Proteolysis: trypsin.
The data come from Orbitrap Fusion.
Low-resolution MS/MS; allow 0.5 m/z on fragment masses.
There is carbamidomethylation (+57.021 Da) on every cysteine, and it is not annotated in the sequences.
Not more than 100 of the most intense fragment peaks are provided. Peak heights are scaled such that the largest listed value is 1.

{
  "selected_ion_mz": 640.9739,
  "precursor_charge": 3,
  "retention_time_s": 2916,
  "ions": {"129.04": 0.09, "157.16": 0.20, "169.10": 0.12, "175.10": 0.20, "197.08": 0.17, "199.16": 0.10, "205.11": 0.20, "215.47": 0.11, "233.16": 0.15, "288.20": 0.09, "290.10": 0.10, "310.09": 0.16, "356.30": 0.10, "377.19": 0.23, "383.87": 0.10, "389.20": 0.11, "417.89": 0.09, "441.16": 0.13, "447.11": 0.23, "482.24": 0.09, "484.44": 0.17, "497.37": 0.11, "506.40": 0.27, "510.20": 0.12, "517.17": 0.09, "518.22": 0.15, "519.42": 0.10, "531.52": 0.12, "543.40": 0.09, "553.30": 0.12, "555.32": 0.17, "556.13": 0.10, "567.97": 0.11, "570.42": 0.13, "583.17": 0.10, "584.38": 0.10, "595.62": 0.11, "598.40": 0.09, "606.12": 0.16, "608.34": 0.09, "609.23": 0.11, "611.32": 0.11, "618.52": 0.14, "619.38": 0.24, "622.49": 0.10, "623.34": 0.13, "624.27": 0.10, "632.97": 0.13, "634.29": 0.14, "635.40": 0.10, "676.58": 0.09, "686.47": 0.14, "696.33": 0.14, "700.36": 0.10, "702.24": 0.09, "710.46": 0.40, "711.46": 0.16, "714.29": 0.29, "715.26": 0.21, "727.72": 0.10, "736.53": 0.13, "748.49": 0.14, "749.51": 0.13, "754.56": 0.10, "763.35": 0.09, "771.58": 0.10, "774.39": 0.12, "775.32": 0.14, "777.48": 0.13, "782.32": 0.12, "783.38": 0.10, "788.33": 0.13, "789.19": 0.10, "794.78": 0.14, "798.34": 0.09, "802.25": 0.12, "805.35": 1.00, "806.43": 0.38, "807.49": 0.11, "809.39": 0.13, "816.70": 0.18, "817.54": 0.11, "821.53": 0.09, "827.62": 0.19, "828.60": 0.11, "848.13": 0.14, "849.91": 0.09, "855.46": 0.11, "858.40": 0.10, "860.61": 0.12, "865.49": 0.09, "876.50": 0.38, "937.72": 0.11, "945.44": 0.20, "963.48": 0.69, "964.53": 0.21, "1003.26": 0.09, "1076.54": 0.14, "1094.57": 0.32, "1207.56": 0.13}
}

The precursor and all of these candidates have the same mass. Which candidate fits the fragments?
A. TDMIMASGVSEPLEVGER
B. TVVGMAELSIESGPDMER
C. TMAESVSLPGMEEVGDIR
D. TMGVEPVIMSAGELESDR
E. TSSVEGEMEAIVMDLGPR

D fits best. Compare the matched b and y ions: 3 for A, 3 for B, 7 for C, 20 for D and 2 for E.

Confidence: 0.99
Peak labels: 175.10: y1 | 205.11: a2 | 233.16: b2 | 290.10: b3 or y2 | 377.19: y3 | 389.20: b4 | 482.24: y9++ | 506.40: y4 | 518.22: b5 | 619.38: y5 | 714.29: b7 | 748.49: y6 | 805.35: y7 | 806.43: y7 M+1 | 816.70: y15++ or b16++ | 827.62: b8 | 828.60: b8 M+1 | 876.50: y8 | 963.48: y9 | 964.53: y9 M+1 | 1094.57: y10 | 1207.56: y11